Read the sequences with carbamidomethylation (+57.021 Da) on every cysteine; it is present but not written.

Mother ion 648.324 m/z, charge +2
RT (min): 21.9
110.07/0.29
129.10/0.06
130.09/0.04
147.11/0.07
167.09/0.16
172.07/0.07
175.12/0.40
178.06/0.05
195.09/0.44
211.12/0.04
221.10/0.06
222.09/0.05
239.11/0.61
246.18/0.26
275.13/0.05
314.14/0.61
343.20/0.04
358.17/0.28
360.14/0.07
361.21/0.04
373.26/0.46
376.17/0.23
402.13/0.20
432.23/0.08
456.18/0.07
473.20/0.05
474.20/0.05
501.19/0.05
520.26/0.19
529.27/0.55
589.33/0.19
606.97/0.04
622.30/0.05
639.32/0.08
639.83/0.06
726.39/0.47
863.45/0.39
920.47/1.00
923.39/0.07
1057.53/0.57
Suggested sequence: THHGHHTDVVR
Match confidence: almost certain, 99%
Modifications: none
Cleavages seen: 7 of 10
From protein: Armadillo repeat-containing protein 6 (ARMC6, Q6NXE6)
Neutral mass: 1294.633 Da
Stretches of unproven order: T1-H2, T7-D8
Ion assignments:
* 110.07 = imm. H
* 167.09 = HG-CO internal
* 175.12 = y1
* 195.09 = HG internal
* 211.12 = a2
* 221.10 = b2-H2O
* 239.11 = b2
* 275.13 = HH internal
* 358.17 = b3-H2O
* 373.26 = y3
* 376.17 = b3
* 432.23 = y7^2+
* 520.26 = y9-H2O^2+
* 529.27 = y9^2+
* 589.33 = y5
* 639.32 = p-H2O^2+
* 726.39 = y6
* 863.45 = y7
* 920.47 = y8
* 923.39 = b8
* 1057.53 = y9

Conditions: The sample comes from Homo sapiens. Fragmentation technique: HCD.